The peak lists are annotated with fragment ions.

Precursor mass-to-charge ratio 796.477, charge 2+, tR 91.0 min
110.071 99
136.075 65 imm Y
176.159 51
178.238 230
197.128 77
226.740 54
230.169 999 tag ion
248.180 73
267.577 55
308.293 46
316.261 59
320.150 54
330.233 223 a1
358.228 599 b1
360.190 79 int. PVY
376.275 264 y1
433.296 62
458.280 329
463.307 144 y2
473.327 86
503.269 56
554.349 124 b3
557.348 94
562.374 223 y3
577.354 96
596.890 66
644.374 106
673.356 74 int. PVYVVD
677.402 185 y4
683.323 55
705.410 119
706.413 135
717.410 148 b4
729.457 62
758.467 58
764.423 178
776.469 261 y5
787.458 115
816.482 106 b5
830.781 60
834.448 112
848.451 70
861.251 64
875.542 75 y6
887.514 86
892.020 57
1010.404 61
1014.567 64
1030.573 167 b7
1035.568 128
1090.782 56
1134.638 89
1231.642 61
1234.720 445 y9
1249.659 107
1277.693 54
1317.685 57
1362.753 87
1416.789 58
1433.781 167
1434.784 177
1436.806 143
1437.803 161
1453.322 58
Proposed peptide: [TMT6plex]-QPVYVVDVSK[TMT6plex] (99%)
Modified residues: a TMT 6/10/11-plex tag on the N-terminus and a TMT 6/10/11-plex tag on K10
Molecular formula: C68[13C]8H124N14[15N]2O20
Calculated mass: 1590.9387 Da
Backbone bonds with an ion: 8 of 9
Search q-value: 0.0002
Organism: Felis catus
Neutral mass: 1590.939 Da
Residues the ladder does not order: P2-V3

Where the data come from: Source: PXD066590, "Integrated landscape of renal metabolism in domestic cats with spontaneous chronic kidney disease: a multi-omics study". The sample derives from Felis catus. Protease for the digest: trypsin. Instrument = Orbitrap Fusion Lumos.